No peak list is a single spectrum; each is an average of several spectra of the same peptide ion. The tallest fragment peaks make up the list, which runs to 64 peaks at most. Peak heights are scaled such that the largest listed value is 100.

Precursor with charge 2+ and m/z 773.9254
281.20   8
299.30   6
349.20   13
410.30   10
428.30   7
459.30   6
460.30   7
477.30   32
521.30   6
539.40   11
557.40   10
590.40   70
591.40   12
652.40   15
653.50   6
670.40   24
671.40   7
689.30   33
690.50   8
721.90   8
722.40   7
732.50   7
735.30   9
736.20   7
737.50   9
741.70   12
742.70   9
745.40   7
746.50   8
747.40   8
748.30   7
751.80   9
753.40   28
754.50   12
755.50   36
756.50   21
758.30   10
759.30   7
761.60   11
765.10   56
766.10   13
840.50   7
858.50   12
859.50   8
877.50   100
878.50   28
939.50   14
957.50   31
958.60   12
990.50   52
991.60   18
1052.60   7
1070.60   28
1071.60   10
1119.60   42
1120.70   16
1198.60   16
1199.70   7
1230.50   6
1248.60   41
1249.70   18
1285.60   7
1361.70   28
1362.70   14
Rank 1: GKIEELTSVIQSSR
Chance of being right: 0.99
PTMs: none
Calculated mass: 1545.8362 Da
Backbone bonds with an ion: 11 of 13
Order not shown by the fragments: T7-S8, S13-R14
What each peak is:
349.20  y3
477.30  y4
590.40  y5
689.30  y6
877.50  y8
990.50  y9
1119.60  y10
1248.60  y11
1361.70  y12
745.40  y13++
299.30  b3
428.30  b4
557.40  b5
670.40  b6
858.50  b8
957.50  b9
1070.60  b10
1198.60  b11
1285.60  b12
459.30  y4-H2O
460.30  y4-NH3
1230.50  y11-H2O
281.20  b3-H2O
410.30  b4-H2O
539.40  b5-H2O
652.40  b6-H2O
753.40  b7-H2O
840.50  b8-H2O
939.50  b9-H2O
1052.60  b10-H2O
765.10  parent-H2O++
591.40  y5 iso1
653.50  b6-H2O iso1
754.50  b7-H2O iso1
878.50  y8 iso1
958.60  b9 iso1
991.60  y9 iso1
1071.60  b10 iso1
1120.70  y10 iso1
1199.70  b11 iso1
1249.70  y11 iso1
1362.70  y12 iso1

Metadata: Taxonomy: Schizosaccharomyces pombe. These are CID spectra. MS2 resolution: low (0.5 m/z tolerance).